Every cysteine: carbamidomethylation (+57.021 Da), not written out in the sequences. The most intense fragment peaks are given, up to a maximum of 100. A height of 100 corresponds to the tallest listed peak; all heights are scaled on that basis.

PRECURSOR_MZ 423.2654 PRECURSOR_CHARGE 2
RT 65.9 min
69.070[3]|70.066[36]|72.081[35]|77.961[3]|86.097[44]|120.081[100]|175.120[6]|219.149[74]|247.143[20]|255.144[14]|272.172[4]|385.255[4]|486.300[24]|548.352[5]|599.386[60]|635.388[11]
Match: FVLTIPR, more likely than not, 70% / FVLTLPR, less likely, 30%
Peak identities under the best match:
70.066	imm(P)
72.081	imm(V)
86.097	imm(L/I)
120.081	imm(F)
175.120	y1+
219.149	a2+
247.143	b2+
255.144	y2-NH3+
272.172	y2+
385.255	y3+
486.300	y4+
599.386	y5+

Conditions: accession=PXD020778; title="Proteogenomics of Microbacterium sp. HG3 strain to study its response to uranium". The origin of the sample is Microbacterium sp. Recorded for this sample: strain: HG3. The proteins were cleaved with trypsin. For these measurements the instrument was Q Exactive HF.